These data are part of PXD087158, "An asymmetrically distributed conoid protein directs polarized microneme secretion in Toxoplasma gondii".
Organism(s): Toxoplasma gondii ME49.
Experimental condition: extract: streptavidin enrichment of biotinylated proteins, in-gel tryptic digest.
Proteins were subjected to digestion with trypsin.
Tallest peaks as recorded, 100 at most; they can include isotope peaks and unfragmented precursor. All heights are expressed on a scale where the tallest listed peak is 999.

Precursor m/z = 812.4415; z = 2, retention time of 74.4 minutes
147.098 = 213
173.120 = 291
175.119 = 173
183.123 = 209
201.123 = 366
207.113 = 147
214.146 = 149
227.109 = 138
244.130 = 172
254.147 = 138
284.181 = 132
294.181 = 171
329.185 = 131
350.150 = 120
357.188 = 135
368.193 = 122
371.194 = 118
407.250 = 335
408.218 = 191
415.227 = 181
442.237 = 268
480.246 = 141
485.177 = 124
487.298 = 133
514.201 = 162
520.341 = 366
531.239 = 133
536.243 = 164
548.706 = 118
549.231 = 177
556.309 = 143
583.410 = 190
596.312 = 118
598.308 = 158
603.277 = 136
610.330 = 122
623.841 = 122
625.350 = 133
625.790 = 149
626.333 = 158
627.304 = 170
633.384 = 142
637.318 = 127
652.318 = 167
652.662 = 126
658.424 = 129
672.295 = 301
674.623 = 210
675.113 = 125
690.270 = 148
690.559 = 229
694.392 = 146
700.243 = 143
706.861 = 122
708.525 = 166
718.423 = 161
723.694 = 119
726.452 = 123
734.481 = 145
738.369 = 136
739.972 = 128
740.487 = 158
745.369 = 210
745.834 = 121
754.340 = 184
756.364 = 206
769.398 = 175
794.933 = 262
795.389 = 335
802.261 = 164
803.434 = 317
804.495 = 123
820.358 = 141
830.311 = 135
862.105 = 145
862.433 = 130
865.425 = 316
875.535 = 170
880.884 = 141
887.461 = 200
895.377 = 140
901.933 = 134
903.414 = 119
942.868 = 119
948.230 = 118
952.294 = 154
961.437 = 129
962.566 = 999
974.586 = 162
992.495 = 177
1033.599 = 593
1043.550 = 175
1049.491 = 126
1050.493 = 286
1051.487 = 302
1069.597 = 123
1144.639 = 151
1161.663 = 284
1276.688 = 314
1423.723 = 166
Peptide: ISFDQASANGILLFK
Probability: 99%
Calculated mass: 1622.8668 Da
Precursor mass error: +1.0 ppm
Intensity explained: 19%
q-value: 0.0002
Species: Toxoplasma gondii
Measured neutral mass: 1622.868 Da
Order not shown by the fragments: I1-S2, N9-L13, F14-K15
Annotation: 962.566 [y9]; 1033.599 [y10]; 201.123 [b2]; 803.434 [p-H2O^2+]; 1276.688 [y12]; 1161.663 [y11]; 294.181 [y2]; 875.535 [y8]; 1144.639 [y11-NH3]; 804.495 [y7]